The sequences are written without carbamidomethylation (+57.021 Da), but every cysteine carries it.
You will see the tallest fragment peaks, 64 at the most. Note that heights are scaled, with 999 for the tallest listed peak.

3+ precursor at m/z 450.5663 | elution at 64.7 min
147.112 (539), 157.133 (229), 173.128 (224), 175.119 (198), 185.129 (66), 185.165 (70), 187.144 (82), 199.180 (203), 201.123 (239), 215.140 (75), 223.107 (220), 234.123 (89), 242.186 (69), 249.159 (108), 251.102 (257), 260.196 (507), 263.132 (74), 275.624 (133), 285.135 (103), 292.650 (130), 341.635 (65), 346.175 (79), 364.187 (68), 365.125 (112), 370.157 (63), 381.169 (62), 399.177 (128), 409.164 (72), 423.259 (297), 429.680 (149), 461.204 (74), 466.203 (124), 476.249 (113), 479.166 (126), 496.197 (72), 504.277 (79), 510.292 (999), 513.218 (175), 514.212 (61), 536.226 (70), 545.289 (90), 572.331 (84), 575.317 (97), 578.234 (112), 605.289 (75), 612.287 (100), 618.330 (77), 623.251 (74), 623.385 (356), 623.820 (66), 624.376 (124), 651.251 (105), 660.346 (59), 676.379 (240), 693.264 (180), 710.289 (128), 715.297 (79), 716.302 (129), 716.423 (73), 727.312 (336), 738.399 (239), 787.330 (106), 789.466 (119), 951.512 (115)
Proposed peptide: NFHNVDISYLK
How sure: 0.99
Elemental formula: C62H92N16O18
Calculated monoisotopic mass: 1348.6776 Da
Precursor mass error: -0.4 ppm
Intensity explained: 53%
Backbone bonds with an ion: 8 of 10
Protein match: Cathepsin B (Ctsb, G3H0L9)
Location: 46-56
Ions assigned: {"147.11": "y1", "173.13": "int. IS-CO", "201.12": "int. IS", "223.11": "int. SY-CO", "234.12": "a2", "242.19": "y2-H2O", "251.10": "int. SY", "260.20": "y2", "285.14": "int. FH", "346.18": "int. ISY-H2O", "364.19": "int. ISY", "381.17": "b3-H2O", "399.18": "b3", "423.26": "y3", "466.20": "int. HNVD", "496.20": "b4-NH3", "510.29": "y4", "513.22": "b4", "612.29": "b5", "710.29": "b6-NH3", "727.31": "b6", "738.40": "y6", "951.51": "y8"}

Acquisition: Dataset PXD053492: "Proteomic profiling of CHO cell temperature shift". Sample: Cricetulus griseus. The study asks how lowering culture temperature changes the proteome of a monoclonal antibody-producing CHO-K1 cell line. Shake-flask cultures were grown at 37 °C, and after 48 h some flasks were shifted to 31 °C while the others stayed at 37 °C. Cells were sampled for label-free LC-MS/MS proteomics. Sample details: strain: CHO-K1 (monoclonal antibody producing); material: cells; medium: SFM-II; treatment: temperature shift to 31 °C. The sample was digested using trypsin. The mass spectrometer used was Orbitrap Eclipse, with HCD as the fragmentation method.